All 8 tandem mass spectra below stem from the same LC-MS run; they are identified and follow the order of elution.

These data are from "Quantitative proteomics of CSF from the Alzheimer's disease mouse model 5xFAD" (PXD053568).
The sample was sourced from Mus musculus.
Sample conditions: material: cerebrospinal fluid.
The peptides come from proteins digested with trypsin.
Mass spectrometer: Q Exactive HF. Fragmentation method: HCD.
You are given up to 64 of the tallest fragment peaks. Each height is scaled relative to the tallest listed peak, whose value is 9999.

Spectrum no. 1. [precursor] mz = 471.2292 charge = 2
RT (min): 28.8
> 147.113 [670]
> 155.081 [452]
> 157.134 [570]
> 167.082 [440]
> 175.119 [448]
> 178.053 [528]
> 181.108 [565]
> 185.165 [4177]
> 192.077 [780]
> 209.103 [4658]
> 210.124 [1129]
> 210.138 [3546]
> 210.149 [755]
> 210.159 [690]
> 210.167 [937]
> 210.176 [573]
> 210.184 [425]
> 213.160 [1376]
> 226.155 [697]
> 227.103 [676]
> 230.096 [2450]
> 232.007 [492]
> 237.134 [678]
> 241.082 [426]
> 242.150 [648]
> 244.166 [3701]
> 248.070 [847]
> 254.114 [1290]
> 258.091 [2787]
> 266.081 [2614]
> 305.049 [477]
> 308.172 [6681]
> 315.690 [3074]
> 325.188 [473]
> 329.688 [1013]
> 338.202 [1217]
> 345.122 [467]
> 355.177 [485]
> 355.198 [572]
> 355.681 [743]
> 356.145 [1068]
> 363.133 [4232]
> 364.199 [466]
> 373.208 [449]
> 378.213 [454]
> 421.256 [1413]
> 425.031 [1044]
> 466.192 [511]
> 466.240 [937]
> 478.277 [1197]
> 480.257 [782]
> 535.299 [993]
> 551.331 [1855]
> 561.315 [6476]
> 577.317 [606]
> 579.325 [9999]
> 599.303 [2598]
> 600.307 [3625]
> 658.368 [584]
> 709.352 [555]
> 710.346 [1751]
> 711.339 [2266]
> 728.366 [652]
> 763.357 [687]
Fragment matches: 266.081 = y2 +C[+57.0215]S, 363.133 = y3 +P, 209.103 = b2 +AH, 308.172 = b3 +V, 421.256 = b4 +I, 478.277 = b5 +G, 579.325 = b6 +T, 248.070 = y2-H2O, 345.122 = y3-H2O, 561.315 = b6-H2O, 658.368 = b7-H2O, 329.688 = b7-H2O^2+, 181.108 = a2, 551.331 = a6, 185.165 = int VI-CO, 213.160 = int VI, 230.096 = int PC[+57.0215]-CO, 237.134 = int HV, 258.091 = int PC[+57.0215]
Candidate peptides:
  AHVIGTPC[+57.0215]S (99%)
PTMs: carbamidomethylation on C8 | Precursor error: +0.2 ppm | Explained intensity: 54% | Species: Mus musculus | Order not shown by the fragments: A1-H2, C8-S9

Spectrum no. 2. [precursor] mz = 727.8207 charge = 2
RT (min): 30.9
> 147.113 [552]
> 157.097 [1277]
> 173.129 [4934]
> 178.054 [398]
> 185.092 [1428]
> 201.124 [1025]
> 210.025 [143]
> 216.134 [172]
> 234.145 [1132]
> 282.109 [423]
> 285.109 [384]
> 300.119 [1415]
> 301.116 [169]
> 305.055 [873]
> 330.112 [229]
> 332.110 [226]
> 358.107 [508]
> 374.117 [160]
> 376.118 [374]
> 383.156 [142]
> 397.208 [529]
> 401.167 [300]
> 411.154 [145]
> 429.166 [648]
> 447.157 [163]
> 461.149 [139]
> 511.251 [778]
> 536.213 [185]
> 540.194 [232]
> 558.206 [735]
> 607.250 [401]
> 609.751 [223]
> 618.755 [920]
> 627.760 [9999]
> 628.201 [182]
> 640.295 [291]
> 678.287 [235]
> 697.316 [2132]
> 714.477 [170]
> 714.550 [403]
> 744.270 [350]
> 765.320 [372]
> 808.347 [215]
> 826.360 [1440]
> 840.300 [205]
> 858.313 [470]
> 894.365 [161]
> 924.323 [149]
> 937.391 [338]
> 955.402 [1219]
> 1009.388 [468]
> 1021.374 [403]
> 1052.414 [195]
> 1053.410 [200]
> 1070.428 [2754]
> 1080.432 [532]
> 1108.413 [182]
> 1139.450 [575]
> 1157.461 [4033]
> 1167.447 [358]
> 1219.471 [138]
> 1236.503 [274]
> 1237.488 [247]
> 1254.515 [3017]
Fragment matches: 147.113 = y1 +K, 234.145 = y2 +S, 397.208 = y3 +Y, 511.251 = y4 +N, 640.295 = y5 +E, 697.316 = y6 +G, 826.360 = y7 +E, 955.402 = y8 +E, 1070.428 = y9 +D, 1157.461 = y10 +S, 1254.515 = y11 +P, 627.760 = y11^2+, 201.124 = b2 +SL, 216.134 = y2-H2O, 808.347 = y7-H2O, 937.391 = y8-H2O, 1052.414 = y9-H2O, 1053.410 = y9-NH3, 1139.450 = y10-H2O, 1236.503 = y11-H2O, 1237.488 = y11-NH3, 618.755 = y11-H2O^2+, 173.129 = a2, 157.097 = int PS-CO, 185.092 = int PS, 282.109 = int PSD-H2O, 300.119 = int PSD, 301.116 = int GEN, 332.110 = int SDE, 374.117 = int DEE, 461.149 = int SDEE, 558.206 = int PSDEE
Candidate peptides:
  SLPSDEEGENYSK (99%)
PTMs: none | Precursor error: +4.1 ppm | Explained intensity: 81% | Species: Mus musculus | Order not shown by the fragments: S1-L2

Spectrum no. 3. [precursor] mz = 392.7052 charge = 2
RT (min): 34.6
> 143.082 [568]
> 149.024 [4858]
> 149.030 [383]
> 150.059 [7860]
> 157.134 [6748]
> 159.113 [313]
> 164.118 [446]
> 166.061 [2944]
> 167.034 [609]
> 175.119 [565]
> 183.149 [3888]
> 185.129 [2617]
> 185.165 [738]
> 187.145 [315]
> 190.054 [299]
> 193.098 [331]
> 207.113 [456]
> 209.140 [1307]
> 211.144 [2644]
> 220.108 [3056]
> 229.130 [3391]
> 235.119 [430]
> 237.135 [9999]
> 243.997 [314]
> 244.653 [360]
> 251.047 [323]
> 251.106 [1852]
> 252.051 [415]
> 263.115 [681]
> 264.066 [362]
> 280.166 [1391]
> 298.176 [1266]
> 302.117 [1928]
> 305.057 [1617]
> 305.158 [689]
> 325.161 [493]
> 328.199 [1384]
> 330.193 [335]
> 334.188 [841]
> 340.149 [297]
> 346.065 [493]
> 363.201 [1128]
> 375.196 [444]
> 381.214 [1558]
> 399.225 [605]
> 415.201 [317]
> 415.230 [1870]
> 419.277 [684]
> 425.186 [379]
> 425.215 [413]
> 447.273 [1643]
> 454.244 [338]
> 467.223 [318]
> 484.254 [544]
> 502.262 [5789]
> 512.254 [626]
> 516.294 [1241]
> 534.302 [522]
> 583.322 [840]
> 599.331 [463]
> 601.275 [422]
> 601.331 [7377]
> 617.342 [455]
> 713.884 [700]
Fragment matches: 150.059 = y1 +M, 251.106 = y2 +T, 237.135 = b2 +VH, 334.188 = b3 +P, 447.273 = b4 +I, 534.302 = b5 +S, 516.294 = b5-H2O, 617.342 = b6-H2O, 209.140 = a2, 419.277 = a4, 280.166 = int PIS-H2O, 298.176 = int PIS, 399.225 = int PIST
Candidate peptides:
  VHPISTM (95%)
PTMs: none | Precursor error: +1.2 ppm | Explained intensity: 30% | Species: Mus musculus | Order not shown by the fragments: V1-H2

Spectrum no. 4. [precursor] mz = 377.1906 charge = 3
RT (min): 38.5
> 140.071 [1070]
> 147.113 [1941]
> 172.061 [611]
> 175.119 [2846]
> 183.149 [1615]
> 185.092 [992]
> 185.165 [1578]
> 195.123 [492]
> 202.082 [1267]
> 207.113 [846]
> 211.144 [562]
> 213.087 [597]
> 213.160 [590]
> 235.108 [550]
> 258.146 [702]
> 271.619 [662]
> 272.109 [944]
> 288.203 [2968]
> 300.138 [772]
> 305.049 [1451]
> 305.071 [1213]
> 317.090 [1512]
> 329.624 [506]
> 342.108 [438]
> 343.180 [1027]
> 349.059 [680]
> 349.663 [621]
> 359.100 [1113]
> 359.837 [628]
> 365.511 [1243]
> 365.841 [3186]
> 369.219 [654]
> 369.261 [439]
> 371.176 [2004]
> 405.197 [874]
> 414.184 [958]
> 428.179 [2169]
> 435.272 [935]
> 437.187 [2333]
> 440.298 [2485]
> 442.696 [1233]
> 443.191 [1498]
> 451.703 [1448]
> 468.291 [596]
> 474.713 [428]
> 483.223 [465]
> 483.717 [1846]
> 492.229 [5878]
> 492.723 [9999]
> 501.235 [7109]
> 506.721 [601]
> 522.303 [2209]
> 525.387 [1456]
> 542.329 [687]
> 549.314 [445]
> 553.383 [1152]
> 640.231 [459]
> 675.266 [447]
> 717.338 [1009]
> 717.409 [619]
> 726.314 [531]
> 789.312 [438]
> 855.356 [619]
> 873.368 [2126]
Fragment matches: 147.113 = y1 +K, 675.266 = y5, 789.312 = y6 +N, 451.703 = y7^2+ +I, 501.235 = y8^2+ +V, 492.229 = b8^2+, 258.146 = y2-H2O, 329.624 = y5-NH3^2+, 442.696 = y7-H2O^2+, 443.191 = y7-NH3^2+, 492.723 = y8-NH3^2+, 211.144 = b2-NH3, 483.223 = b8-H2O^2+, 483.717 = b8-NH3^2+
Candidate peptides:
  KVINDFVEK plus a calcium ion in place of two protons (+37.947 Da), site not determined (90%)

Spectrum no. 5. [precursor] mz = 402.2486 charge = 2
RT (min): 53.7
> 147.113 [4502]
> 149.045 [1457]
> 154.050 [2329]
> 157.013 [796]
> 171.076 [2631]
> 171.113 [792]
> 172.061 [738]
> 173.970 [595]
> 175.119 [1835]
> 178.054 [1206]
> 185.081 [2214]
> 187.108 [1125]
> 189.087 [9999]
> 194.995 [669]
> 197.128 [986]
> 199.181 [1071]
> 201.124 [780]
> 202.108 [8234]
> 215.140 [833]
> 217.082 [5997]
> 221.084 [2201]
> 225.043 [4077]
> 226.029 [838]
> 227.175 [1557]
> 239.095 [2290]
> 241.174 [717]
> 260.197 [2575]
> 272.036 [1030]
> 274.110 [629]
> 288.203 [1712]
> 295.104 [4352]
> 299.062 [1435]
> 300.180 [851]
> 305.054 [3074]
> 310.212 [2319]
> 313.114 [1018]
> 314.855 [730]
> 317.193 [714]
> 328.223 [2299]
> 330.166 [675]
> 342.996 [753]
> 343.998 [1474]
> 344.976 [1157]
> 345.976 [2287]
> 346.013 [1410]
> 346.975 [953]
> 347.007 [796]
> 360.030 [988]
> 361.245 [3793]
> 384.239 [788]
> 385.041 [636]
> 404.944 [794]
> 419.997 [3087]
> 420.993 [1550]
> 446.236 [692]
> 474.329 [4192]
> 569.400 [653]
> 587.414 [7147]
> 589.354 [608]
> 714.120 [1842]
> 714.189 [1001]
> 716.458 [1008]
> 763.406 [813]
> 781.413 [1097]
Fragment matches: 147.113 = y1 +K, 260.197 = y2 +L, 361.245 = y3 +T, 474.329 = y4 +L, 587.414 = y5 +I, 716.458 = y6 +E, 217.082 = b2 +SE, 330.166 = b3 +I, 569.400 = y5-H2O, 189.087 = a2, 310.212 = int ILT-H2O, 328.223 = int ILT
Candidate peptides:
  SEILTLK (99%)
PTMs: none | Precursor error: +3.3 ppm | Explained intensity: 37% | Species: Mus musculus | Order not shown by the fragments: none

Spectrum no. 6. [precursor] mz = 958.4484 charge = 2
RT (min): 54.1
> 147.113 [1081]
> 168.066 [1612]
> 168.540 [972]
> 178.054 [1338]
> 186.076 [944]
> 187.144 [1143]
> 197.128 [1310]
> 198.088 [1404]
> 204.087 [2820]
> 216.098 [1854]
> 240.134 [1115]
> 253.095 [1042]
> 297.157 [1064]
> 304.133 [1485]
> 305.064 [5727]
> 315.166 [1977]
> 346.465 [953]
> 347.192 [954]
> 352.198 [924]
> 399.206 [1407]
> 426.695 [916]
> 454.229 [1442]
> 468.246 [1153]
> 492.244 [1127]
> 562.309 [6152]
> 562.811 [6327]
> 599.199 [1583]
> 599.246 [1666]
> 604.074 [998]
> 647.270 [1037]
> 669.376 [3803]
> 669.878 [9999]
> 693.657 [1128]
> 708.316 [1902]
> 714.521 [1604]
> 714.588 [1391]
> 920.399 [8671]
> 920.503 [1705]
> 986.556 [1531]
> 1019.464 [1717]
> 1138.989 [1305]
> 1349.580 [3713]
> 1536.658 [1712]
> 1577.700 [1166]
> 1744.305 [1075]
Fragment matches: 492.244 = y4, 708.316 = y6 +TD, 920.399 = y8 +PD, 1019.464 = y9 +V, 1349.580 = y12 +SDQ, 1577.700 = y14 +DL, 197.128 = b2 +VP, 454.229 = b5 +AAD, 240.134 = int PAA, 468.246 = int PAADL
Candidate peptides:
  VPAADLSDQVPDTDSETR (90%)
PTMs: none | Precursor error: +0.8 ppm | Explained intensity: 24% | Species: Mus musculus | Order not shown by the fragments: V1-P2, S7-Q9, P11-D12, T13-D14, S15-R18

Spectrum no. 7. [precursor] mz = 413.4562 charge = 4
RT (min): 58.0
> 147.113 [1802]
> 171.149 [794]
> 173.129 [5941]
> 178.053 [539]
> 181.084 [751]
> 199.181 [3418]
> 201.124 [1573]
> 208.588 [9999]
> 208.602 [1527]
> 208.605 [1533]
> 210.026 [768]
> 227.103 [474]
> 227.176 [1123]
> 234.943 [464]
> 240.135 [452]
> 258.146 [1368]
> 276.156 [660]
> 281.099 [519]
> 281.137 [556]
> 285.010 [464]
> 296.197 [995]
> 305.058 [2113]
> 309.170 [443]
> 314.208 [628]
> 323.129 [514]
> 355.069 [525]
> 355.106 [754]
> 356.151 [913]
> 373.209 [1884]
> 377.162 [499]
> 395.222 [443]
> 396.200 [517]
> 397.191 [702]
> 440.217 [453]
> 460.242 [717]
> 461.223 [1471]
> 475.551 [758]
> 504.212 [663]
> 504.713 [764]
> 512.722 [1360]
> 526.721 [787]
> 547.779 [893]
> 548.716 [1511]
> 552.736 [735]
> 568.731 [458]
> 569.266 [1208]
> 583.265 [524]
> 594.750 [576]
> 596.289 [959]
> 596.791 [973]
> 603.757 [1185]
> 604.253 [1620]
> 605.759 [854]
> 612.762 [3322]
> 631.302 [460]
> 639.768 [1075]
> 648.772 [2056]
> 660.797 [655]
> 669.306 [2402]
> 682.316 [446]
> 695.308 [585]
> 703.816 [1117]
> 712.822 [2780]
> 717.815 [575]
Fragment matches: 147.113 = y1 +K, 276.156 = y2 +E, 373.209 = y3 +P, 460.242 = y4 +S, 631.302 = y6 +GN, 612.762 = y11^2+, 669.306 = y12^2+ +L, 712.822 = y13^2+ +S, 227.176 = b2 +IL, 314.208 = b3 +S, 258.146 = y2-H2O, 504.212 = y9-H2O^2+, 568.731 = y10-NH3^2+, 603.757 = y11-H2O^2+, 604.253 = y11-NH3^2+, 660.797 = y12-NH3^2+, 703.816 = y13-H2O^2+, 296.197 = b3-H2O, 199.181 = a2, 504.713 = y9-H2O^2+ 13C
Candidate peptides:
  ILSLAQEQVGNSPEK and a calcium ion in place of two protons (+37.947 Da), position not fixed by the fragments (90%)

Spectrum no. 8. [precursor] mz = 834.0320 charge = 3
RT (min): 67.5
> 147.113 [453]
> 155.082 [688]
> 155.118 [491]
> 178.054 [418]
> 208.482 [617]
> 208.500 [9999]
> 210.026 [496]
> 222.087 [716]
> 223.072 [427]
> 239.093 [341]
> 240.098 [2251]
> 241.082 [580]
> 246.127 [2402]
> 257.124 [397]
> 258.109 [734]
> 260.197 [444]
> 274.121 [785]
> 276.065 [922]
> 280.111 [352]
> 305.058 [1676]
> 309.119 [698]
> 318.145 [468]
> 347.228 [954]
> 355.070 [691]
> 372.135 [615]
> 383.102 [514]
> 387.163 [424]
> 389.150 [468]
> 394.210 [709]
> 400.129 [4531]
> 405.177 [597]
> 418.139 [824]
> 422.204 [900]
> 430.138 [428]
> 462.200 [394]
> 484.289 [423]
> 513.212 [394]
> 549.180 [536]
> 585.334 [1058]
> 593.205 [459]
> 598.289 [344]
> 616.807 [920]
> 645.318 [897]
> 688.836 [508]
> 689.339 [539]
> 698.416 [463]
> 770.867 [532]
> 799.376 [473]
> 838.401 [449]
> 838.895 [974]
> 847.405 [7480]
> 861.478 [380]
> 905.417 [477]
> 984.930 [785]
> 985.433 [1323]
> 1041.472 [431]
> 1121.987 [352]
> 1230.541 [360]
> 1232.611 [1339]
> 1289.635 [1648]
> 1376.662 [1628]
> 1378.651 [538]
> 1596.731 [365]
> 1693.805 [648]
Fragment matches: 147.113 = y1 +K, 260.197 = y2 +L, 347.228 = y3 +S, 484.289 = y4 +H, 585.334 = y5 +T, 698.416 = y6 +L, 861.478 = y7 +Y, 1232.611 = y10 +PNC[+57.0215], 616.807 = y10^2+, 1289.635 = y11 +G, 645.318 = y11^2+, 1376.662 = y12 +S, 688.836 = y12^2+, 1596.731 = y14 +GY, 1693.805 = y15 +P, 847.405 = y15^2+, 984.930 = y17^2+ +C[+57.0215]D, 1041.472 = y18^2+ +I, 258.109 = b2 +EQ, 418.139 = b3 +C[+57.0215], 838.401 = y15-H2O^2+, 838.895 = y15-NH3^2+, 240.098 = b2-H2O, 241.082 = b2-NH3, 400.129 = b3-H2O, 513.212 = b4-H2O, 155.082 = int PG, 246.127 = int C[+57.0215]I-CO, 274.121 = int C[+57.0215]I, 276.065 = int C[+57.0215]D, 318.145 = int PGY, 372.135 = int PNC[+57.0215], 389.150 = int IC[+57.0215]D, 405.177 = int PGYS, 430.138 = int C[+57.0215]DPG, 462.200 = int PGYSG, 549.180 = int C[+57.0215]IC[+57.0215]D, 689.339 = y12^2+ 13C, 985.433 = y17^2+ 13C
Candidate peptides:
  EQC[+57.0215]IC[+57.0215]DPGYSGPNC[+57.0215]YLTHSLK with an M+1 precursor (99%)
PTMs: carbamidomethylation on C3, carbamidomethylation on C5 and carbamidomethylation on C14 | Explained intensity: 64% | Species: Mus musculus | Order not shown by the fragments: E1-Q2, C5-D6, G8-Y9, P12-C14